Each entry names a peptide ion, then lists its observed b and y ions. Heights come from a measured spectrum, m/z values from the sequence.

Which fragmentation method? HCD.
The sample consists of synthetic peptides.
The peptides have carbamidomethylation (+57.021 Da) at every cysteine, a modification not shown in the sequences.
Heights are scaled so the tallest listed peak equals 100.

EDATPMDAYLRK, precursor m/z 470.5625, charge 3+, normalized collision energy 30
BEGIN PEAKS
* mz[497.263] = 100 "y8 2+"
* mz[765.425] = 40 "y6"
* mz[896.466] = 21 "y7"
* mz[650.398] = 15 "y5"
* mz[547.787] = 14 "y9 2+"
* mz[579.361] = 10 "y4"
* mz[416.298] = 8 "y3"
* mz[448.737] = 8 "y7 2+"
* mz[993.519] = 7 "y8"
* mz[147.113] = 5 "y1"
* mz[325.703] = 5 "y5 2+"
* mz[245.077] = 4 "b2"
* mz[303.214] = 3 "y2"
* mz[383.216] = 3 "y6 2+"
* mz[583.305] = 2 "y10 2+"
* mz[290.184] = 1 "y4 2+"
END PEAKS

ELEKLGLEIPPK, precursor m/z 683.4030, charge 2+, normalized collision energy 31
BEGIN PEAKS
* mz[341.218] = 100 "y3"
* mz[244.166] = 22 "y2"
* mz[753.451] = 18 "y7"
* mz[866.535] = 15 "y8"
* mz[1025.588] = 15 "b9"
* mz[912.504] = 10 "b8"
* mz[147.113] = 8 "y1"
* mz[454.302] = 8 "y4"
* mz[613.356] = 8 "b5"
* mz[994.630] = 7 "y9"
* mz[243.134] = 6 "b2"
* mz[562.340] = 5 "y10 2+"
* mz[783.461] = 5 "b7"
* mz[1123.672] = 5 "y10"
* mz[497.818] = 4 "y9 2+"
* mz[500.271] = 4 "b4"
* mz[670.377] = 3 "b6"
* mz[372.177] = 2 "b3"
* mz[583.345] = 2 "y5"
* mz[618.882] = 2 "y11 2+"
* mz[696.429] = 2 "y6"
END PEAKS

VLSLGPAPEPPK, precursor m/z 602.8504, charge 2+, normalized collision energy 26
BEGIN PEAKS
* mz[792.425] = 100 "y8"
* mz[992.541] = 90 "y10"
* mz[735.404] = 71 "y7"
* mz[213.160] = 43 "b2"
* mz[341.218] = 39 "y3"
* mz[300.192] = 29 "b3"
* mz[905.509] = 22 "y9"
* mz[567.314] = 18 "y5"
* mz[396.716] = 12 "y8 2+"
* mz[496.774] = 11 "y10 2+"
* mz[470.297] = 10 "b5"
* mz[368.205] = 8 "y7 2+"
* mz[864.483] = 7 "b9"
* mz[553.316] = 6 "y11 2+"
* mz[453.258] = 4 "y9 2+"
* mz[244.166] = 3 "y2"
* mz[413.276] = 3 "b4"
* mz[1105.625] = 3 "y11"
* mz[147.113] = 2 "y1"
END PEAKS

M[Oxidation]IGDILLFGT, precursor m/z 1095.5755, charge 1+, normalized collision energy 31
BEGIN PEAKS
* mz[433.175] = 100 "b4"
* mz[546.259] = 63 "b5"
* mz[261.127] = 31 "b2"
* mz[659.343] = 22 "b6"
* mz[550.324] = 9 "y5"
* mz[318.148] = 8 "b3"
* mz[437.239] = 8 "y4"
END PEAKS

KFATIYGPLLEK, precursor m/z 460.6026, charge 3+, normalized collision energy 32
BEGIN PEAKS
* mz[656.398] = 100 "y6"
* mz[561.340] = 84 "b5"
* mz[599.376] = 55 "y5"
* mz[300.192] = 45 "y5 2+"
* mz[389.239] = 44 "y3"
* mz[448.255] = 39 "b4"
* mz[819.461] = 36 "y7"
* mz[502.324] = 29 "y4"
* mz[276.155] = 23 "y2"
* mz[147.113] = 22 "y1"
* mz[347.208] = 13 "b3"
* mz[781.424] = 7 "b7"
* mz[328.703] = 5 "y6 2+"
* mz[410.234] = 5 "y7 2+"
* mz[617.348] = 5 "b11 2+"
* mz[724.403] = 2 "b6"
END PEAKS

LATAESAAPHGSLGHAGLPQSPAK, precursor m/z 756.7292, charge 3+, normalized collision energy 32
BEGIN PEAKS
* mz[777.413] = 100 "y16 2+"
* mz[891.966] = 58 "y19 2+"
* mz[627.346] = 54 "y6"
* mz[956.487] = 39 "y20 2+"
* mz[185.128] = 37 "b2"
* mz[812.931] = 33 "y17 2+"
* mz[992.006] = 28 "y21 2+"
* mz[1042.530] = 28 "y22 2+"
* mz[315.203] = 26 "y3"
* mz[728.886] = 24 "y15 2+"
* mz[848.450] = 23 "y18 2+"
* mz[797.452] = 21 "y8"
* mz[286.176] = 20 "b3"
* mz[868.489] = 18 "y9"
* mz[1062.569] = 14 "y11"
* mz[402.235] = 11 "y4"
* mz[1319.707] = 11 "y14"
* mz[147.113] = 9 "y1"
* mz[1553.818] = 9 "y16"
* mz[660.357] = 8 "y14 2+"
* mz[1005.548] = 8 "y10"
* mz[1078.048] = 8 "y23 2+"
* mz[357.213] = 5 "b4"
* mz[503.277] = 5 "y10 2+"
* mz[1175.653] = 5 "y12"
* mz[486.256] = 4 "b5"
* mz[644.325] = 4 "b7"
* mz[736.368] = 4 "b16 2+"
* mz[764.879] = 4 "b17 2+"
* mz[1262.685] = 4 "y13"
* mz[218.150] = 3 "y2"
* mz[314.177] = 3 "y6 2+"
* mz[632.320] = 3 "b14 2+"
* mz[715.362] = 3 "b8"
* mz[475.241] = 2 "b10 2+"
* mz[949.474] = 2 "b10"
* mz[1456.766] = 2 "y15"
END PEAKS